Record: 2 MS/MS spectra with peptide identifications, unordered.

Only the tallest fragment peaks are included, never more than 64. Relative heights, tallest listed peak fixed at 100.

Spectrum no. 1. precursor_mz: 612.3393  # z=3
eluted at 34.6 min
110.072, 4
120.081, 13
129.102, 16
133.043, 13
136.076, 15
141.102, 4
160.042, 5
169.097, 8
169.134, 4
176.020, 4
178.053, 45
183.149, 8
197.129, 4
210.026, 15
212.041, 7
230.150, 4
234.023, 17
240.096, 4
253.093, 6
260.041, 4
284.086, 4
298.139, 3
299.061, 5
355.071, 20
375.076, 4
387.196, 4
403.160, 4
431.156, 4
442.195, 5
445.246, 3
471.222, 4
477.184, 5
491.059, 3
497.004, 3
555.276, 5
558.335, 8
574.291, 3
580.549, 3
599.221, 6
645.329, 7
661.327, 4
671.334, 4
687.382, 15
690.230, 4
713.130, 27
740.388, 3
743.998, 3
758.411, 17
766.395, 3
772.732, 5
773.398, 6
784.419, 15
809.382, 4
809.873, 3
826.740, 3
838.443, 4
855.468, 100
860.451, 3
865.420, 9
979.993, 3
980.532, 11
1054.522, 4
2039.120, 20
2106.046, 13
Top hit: TKPAASDLPVPAEGVRNI 90%
Formula: C80H135N23O26
Precursor mass error: +0.7 ppm
Protein: Caldesmon (CALD1, Q05682)
Location: 695-712
Precursor neutral mass: 1833.996 Da
Fragment ions: 230.150 b(2), 298.139 internal-PAE, 442.195 internal-PAASD, 555.276 internal-PAASDL, 558.335 y(5), 671.334 b(7), 687.382 y(6), 758.411 y(7), 784.419 b(8), 838.443 y(8)-NH3, 855.468 y(8), 980.532 b(10)

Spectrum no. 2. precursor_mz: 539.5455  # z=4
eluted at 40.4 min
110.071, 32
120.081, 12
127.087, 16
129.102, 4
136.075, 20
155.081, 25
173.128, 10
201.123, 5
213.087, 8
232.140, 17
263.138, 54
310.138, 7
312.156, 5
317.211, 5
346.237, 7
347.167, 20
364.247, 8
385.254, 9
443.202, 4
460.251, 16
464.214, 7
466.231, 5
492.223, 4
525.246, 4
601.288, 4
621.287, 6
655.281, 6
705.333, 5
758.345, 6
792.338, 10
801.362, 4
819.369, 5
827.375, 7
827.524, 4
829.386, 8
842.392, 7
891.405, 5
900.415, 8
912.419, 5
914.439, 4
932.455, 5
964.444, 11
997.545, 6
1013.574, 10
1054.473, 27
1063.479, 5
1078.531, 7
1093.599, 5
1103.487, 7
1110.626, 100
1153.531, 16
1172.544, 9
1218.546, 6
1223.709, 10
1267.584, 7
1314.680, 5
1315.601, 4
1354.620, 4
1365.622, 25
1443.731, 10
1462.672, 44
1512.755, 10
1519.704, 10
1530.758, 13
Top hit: EKGPMFELLPGESNKIPRL 90%
Formula: C97H159N25O28S
Precursor mass error: +1.0 ppm
Protein: Serglycin (SRGN, P10124)
Location: 52-70
Precursor neutral mass: 2154.153 Da
Fragment ions: 120.081 imm(F), 385.254 y(3), 525.246 b(5)-H2O, 801.362 b(7)-H2O, 819.369 b(7), 914.439 b(8)-H2O, 932.455 b(8), 1013.574 y(9), 1093.599 y(10)-NH3, 1110.626 y(10), 1223.709 y(11)

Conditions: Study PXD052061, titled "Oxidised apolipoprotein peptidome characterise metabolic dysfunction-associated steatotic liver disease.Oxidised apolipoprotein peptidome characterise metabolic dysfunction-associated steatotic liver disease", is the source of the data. Organism: Homo sapiens. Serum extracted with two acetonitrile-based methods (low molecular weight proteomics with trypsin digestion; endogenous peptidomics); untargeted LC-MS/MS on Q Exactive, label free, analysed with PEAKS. No enzymatic digestion preceded the measurement of these peptides. Instrument used: Q Exactive.